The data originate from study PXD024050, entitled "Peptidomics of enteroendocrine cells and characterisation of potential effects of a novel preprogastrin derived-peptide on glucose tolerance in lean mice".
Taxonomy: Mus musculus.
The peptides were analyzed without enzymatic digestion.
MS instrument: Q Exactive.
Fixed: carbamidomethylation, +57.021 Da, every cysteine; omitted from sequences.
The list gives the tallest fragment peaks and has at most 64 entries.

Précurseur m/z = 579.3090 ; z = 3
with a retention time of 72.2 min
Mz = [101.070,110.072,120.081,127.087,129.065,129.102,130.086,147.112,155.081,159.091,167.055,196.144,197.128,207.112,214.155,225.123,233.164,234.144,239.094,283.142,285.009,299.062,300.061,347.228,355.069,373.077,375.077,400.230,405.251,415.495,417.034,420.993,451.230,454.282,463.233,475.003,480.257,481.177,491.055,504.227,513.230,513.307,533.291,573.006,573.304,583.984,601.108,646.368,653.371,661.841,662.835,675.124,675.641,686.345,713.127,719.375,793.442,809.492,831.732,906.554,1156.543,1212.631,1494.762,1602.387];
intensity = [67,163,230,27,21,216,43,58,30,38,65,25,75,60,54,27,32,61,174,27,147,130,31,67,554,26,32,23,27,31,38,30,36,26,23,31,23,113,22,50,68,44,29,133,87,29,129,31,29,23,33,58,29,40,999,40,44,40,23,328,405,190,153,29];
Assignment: QLGPQGPQHFIADLSK
Confidence: confident, 99%
Modifications: none
Elemental formula: C78H122N22O23
Intensity explained: 28%
Cleavages seen: 9 of 15
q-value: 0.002
Species: Mus musculus
Precursor neutral mass: 1734.905 Da
Order not shown by the fragments: Q1-L2, P4-Q5, G6-H9, A12-D13
Identified fragments:
- Imm-F, 120.081
- y1-H2O, 129.102
- y11, 1212.631
- Imm-H, 110.072
- y14, 1494.762
- prec-H2O+++, 573.304
- a1, 101.070
- y3, 347.228
- y2, 234.144
- y1, 147.112
- a2, 214.155
- y7, 793.442
- y1-NH3, 130.086
- b13-H2O++, 686.345
- y13++, 719.375
- y6, 646.368
- y5, 533.291
- b2-NH3, 225.123
- y12-H2O++, 661.841
- b9-H2O++, 463.233